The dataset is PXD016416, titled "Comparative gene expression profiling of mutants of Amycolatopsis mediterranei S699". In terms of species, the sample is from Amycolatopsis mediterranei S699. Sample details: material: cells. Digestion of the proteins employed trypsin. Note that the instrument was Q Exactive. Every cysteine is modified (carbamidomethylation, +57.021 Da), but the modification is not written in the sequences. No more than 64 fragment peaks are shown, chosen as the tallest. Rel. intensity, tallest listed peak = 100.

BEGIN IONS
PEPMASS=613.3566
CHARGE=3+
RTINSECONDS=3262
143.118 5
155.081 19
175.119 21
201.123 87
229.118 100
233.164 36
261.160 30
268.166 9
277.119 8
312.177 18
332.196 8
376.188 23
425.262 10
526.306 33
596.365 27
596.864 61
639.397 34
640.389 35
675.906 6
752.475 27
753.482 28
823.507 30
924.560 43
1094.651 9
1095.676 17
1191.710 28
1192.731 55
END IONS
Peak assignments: y1 +R (175.12); y2 +H (312.18); y3 +I (425.26); y4 +T (526.31); y5 +L (639.40); y6 +L (752.48); y7 +A (823.51); y8 +T (924.56); y10 +GL (1094.65); y11 +P (1191.71); y11^2 (596.37); b2 +VE (229.12); b3 +F (376.19); a2 (201.12); internal-PG (155.08); internal-FL-CO (233.16); internal-FL (261.16); internal-PGL (268.17); internal-EF (277.12); internal-FLA (332.20)
Sequence: VEFLASPGLTALLTIHR
P(correct): 99%
Mods: none | Chemical formula: C85H140N22O23 | Calculated mass: 1837.0462 Da | Precursor error: +1.0 ppm | Share of listed intensity explained: 74% | Backbone bonds with an ion: 12 of 16 | Precursor neutral mass: 1837.048 Da | Order not fixed by the main ion series: V1-E2, L4-S6, G8-L9